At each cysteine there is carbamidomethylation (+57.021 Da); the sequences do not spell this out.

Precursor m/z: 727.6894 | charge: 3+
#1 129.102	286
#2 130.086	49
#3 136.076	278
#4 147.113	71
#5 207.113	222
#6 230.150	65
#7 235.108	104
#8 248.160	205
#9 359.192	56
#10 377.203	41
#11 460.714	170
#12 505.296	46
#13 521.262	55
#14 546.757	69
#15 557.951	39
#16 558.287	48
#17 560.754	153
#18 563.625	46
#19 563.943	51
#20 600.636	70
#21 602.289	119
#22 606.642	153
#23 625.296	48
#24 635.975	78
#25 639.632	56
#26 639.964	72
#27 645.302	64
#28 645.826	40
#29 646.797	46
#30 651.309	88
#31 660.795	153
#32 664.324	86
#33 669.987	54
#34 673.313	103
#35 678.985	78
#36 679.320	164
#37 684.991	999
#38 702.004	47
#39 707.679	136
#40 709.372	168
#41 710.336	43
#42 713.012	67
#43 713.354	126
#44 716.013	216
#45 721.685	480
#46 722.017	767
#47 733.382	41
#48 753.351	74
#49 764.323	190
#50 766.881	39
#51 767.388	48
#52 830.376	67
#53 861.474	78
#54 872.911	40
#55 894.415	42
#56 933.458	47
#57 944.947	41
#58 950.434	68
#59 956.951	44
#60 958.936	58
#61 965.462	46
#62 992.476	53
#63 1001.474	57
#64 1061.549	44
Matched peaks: 147.113 [y1]; 248.160 [y2]; 377.203 [y3]; 505.296 [y4]; 861.474 [y7]; 1061.549 [y9]; 709.372 [y12^2+]; 766.881 [y13^2+]; 606.642 [y15^3+]; 235.108 [b2]; 764.323 [b6]; 460.714 [b7^2+]; 560.754 [b9^2+]; 660.795 [b11^2+]; 129.102 [y1-18]; 130.086 [y1-17]; 230.150 [y2-18]; 359.192 [y3-18]; 965.462 [y16-17^2+]; 830.376 [b14-17^2+]; 894.415 [b15-17^2+]; 958.936 [b16-17^2+]; 207.113 [a2]; 721.685 [parent-18^3+]; 722.017 [parent-17^3+]; 136.076 [imm(Y)]; 767.388 [y13^2+ isotope]
Hits:
1. YAEERDRAEAEAREKETK: 0.99
Modifications: none; Theoretical neutral mass: 2180.0458 Da

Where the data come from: Species sampled: Homo sapiens. Proteins were subjected to digestion with trypsin. The experiment used HCD for fragmentation.